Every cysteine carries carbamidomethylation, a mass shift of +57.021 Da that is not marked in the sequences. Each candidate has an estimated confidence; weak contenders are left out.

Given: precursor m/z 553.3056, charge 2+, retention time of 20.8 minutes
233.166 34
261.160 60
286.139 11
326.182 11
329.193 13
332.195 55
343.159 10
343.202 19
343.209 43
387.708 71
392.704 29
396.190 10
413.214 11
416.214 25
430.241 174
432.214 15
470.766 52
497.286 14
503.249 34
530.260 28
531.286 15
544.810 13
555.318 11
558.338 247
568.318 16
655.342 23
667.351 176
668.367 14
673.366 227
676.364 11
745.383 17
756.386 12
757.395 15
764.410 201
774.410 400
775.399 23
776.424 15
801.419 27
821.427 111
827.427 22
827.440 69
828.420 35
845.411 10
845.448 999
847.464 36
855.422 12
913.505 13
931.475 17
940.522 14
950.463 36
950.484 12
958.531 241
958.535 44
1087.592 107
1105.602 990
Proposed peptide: FLATDKSPAR
Confidence in the match: 0.99
Modifications: none | Error: +3.5 ppm | Share of listed intensity explained: 77% | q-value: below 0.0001
Interpreted peaks:
343.21	y3
430.24	y4
558.34	y5
673.37	y6
774.41	y7
387.71	y7²⁺
845.45	y8
958.53	y9
261.16	b2
332.20	b3
676.36	b6
326.18	y3-NH3
413.21	y4-NH3
827.44	y8-H2O
828.42	y8-NH3
940.52	y9-H2O
470.77	y9-H2O²⁺
530.26	b5-H2O
745.38	b7-H2O
233.17	a2
1105.60	p
416.21	ATDK internal

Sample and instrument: The sample was sourced from Chryseobacterium nematophagum. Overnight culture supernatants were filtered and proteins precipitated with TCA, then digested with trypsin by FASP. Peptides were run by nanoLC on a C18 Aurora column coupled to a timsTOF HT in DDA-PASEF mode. Sample conditions: material: culture supernatant (secreted proteins); genotype: wild type; time: overnight culture; extract: TCA precipitation. For digestion, trypsin was used. Which instrument? timsTOF HT.